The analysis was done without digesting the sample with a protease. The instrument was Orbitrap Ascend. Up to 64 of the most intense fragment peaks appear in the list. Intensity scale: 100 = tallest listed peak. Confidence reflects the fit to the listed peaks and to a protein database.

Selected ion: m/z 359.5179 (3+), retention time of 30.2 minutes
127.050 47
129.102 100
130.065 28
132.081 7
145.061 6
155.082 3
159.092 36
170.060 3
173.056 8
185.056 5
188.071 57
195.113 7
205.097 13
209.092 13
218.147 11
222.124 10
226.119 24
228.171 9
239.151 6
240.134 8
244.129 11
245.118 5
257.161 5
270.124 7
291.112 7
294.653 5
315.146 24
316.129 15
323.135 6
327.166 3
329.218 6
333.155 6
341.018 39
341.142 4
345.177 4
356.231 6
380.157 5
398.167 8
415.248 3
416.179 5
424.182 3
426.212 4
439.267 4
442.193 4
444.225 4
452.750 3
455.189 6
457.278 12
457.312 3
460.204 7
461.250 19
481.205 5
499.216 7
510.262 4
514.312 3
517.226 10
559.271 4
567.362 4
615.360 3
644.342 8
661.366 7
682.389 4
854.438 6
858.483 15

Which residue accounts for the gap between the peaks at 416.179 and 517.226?
The two peaks differ by 101.047; this matches threonine (T), residue mass 101.048.

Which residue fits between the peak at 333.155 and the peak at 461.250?
It works out to 128.095, which fits lysine (K) (residue mass 128.095).

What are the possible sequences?
GDDKTVKQW
Match probability: 0.99

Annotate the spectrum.
y1 +W 205.097, y2 +Q 333.155, y3 +K 461.250, y5 +TV 661.366, y7++ +DK 452.750, y8++ +D 510.262, b2 +GD 173.056, b4 +DK 416.179, b5 +T 517.226, y2-H2O 315.146, y2-NH3 316.129, y3-NH3 444.225, y5-NH3 644.342, b4-H2O 398.167, b5-H2O 499.216, b8-H2O 854.438, a2 145.061, int(DKT-H2O) 327.166, int(KTV) 329.218, int(DKT) 345.177, int(VKQ) 356.231, int(TVKQ) 457.278, int(KTVK) 457.312, int(DDKT) 460.204, immonium W 159.092